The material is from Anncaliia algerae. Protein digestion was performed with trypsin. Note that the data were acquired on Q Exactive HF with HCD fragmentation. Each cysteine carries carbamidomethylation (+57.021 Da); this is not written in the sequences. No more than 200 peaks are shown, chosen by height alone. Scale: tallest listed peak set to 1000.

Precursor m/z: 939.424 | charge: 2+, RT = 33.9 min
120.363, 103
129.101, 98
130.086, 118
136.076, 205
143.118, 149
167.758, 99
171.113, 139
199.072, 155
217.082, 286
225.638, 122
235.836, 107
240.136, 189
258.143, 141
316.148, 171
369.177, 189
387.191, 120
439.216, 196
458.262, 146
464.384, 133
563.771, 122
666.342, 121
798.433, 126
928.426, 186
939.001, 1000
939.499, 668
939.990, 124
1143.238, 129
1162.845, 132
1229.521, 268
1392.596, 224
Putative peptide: GLSEVYGDEFDNLYEK
ID confidence: 99%
Modified residues: none
Matched intensity: 50%
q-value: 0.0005
Protein match: Ribonucleoside-diphosphate reductase (H312_00413, A0A059F5B9)
Taxon: Anncaliia algerae
Neutral mass: 1876.833 Da
Residues the ladder does not order: G1-L2, G7-E9, F10-D11, N12-L13, Y14-K16
Identified fragments:
y1-H2O	129.101
y1-NH3	130.086
Y immonium	136.076
a2	143.118
b2	171.113
internal SE-H2O	199.072
internal SE	217.082
b3-H2O	240.136
b3	258.143
internal SEV	316.148
b4-H2O	369.177
b4	387.191
y3	439.216
y5	666.342
y7	928.426
y10	1229.521
y11	1392.596